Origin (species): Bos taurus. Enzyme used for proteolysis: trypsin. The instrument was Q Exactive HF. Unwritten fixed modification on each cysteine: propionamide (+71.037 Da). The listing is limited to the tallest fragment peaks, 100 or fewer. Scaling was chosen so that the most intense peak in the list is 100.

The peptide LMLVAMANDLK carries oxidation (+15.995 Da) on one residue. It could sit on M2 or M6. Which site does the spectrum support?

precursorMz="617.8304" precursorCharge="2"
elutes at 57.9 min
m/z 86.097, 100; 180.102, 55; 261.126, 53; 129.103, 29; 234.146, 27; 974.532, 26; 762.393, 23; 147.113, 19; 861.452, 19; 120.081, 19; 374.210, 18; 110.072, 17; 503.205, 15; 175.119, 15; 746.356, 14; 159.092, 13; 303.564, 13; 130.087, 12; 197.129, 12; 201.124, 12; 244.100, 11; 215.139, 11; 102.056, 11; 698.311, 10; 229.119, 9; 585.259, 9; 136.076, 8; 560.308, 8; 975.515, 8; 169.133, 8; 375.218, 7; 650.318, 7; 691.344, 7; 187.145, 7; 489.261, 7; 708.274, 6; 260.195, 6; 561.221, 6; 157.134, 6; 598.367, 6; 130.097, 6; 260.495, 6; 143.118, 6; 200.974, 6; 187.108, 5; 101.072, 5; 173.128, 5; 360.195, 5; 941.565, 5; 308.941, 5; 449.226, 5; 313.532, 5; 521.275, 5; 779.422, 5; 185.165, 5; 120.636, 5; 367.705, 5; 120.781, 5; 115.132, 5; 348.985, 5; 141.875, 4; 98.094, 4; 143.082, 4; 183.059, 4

b2 at 261.126, y7 at 762.393 and y9 at 974.532 can be explained by M2 but not by M6. So it is M2: LM(ox)LVAMANDLK.

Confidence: 0.99
Annotated peaks: 86.10 -> imm. L/I, 129.10 -> y1-H2O, 130.09 -> y1-NH3, 147.11 -> y1, 197.13 -> b2-CH4SO, 260.20 -> y2, 261.13 -> b2, 360.20 -> int. M(ox)LV, 374.21 -> b3, 375.22 -> y3, 489.26 -> y4, 560.31 -> y5, 691.34 -> y6, 762.39 -> y7, 861.45 -> y8, 974.53 -> y9